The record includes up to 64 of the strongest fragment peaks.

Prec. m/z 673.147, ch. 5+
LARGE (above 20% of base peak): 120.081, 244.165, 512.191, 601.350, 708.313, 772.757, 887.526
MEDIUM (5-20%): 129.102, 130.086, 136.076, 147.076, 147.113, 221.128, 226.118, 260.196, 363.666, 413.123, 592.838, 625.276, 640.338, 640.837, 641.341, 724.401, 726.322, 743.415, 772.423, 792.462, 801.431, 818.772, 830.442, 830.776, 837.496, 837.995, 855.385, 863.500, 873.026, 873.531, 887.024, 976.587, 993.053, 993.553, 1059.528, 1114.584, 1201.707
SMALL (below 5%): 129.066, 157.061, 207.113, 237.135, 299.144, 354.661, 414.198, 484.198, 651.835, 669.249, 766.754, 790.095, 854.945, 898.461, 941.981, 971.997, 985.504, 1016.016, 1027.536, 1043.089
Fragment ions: 120.081 = Imm-F, 601.350 = y11++, 512.191 = b4+, 708.313 = b6-H2O+, 772.757 = y22+++ isotope, 830.776 = y24+++ isotope, 129.102 = y1-H2O+, 625.276 = b5+, 147.113 = y1+, 413.123 = b3+, 993.553 = y18++ isotope, 726.322 = b6+, 801.431 = y23+++, 226.118 = internal-PQ, 743.415 = y21+++, 260.196 = y2+, 976.587 = y9+, 772.423 = y22+++, 993.053 = y18++, 1201.707 = y11+, 863.500 = y8+, 130.086 = y1-NH3+, 830.442 = y24+++, 792.462 = y7+, 855.385 = b7-H2O+, 592.838 = y11-NH3++, 724.401 = y20+++, 363.666 = b6++, 237.135 = internal-HV, 354.661 = b6-H2O++, 484.198 = a4+
First choice: DC[+57.0215]HVLTFSSSGSVSD[-18.0106]HLVLHPQLATGNFIIK [0.40]; else DC[+57.0215]HVLTFSSSGSVS[-18.0106]DHLVLHPQLATGNFIIK [0.35]; else none of these [0.25]
These differ only in where the modification sits.

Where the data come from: Cleavage enzyme: trypsin. Spectra were recorded on Orbitrap Exploris 480 using HCD fragmentation.